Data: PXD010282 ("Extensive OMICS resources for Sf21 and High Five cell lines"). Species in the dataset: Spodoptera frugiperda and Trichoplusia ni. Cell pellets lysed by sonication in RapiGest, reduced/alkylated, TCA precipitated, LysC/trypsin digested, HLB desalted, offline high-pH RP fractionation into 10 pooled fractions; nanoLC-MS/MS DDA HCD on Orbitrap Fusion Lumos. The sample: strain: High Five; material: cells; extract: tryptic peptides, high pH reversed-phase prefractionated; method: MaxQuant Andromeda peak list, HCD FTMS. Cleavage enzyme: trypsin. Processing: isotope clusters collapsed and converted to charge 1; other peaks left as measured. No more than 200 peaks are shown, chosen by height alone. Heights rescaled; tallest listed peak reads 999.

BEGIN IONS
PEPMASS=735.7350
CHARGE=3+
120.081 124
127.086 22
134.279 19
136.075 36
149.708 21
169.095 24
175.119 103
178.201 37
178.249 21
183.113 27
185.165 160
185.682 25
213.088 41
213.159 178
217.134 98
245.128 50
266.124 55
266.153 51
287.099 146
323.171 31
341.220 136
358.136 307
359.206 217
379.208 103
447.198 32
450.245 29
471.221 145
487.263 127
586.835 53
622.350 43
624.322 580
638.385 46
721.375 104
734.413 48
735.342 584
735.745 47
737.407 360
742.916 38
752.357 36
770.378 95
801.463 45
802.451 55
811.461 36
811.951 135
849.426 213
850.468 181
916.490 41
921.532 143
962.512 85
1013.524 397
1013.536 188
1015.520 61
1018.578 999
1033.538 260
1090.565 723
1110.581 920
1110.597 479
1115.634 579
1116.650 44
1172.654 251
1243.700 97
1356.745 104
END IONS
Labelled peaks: 175.119 -> y_1; 359.206 -> y_3; 487.263 -> y_4; 624.322 -> y_5; 737.407 -> y_6; 921.532 -> y_8; 1018.578 -> y_9; 1115.634 -> y_10; 1172.654 -> y_11; 586.835 -> y_11^2; 1243.700 -> y_12; 622.350 -> y_12^2; 742.916 -> y_14^2; 811.461 -> y_15^2; 287.099 -> b_2; 358.136 -> b_3; 471.221 -> b_4; 721.375 -> b_6; 849.426 -> b_7; 962.512 -> b_8; 1033.538 -> b_9; 1090.565 -> b_10; 245.128 -> y_2-17; 802.451 -> y_15-18^2; 1015.520 -> b_9-18; 266.124 -> int HQ; 266.153 -> int PPA; 323.171 -> int AGPP; 379.208 -> int LHQ; 450.245 -> int HQLA
Assignment: (carb)-DQALLHQLAGPPALLHQPSR
P(correct): 80%
Not ruled out: anything else, probability 20%
Measured neutral mass: 2204.183 Da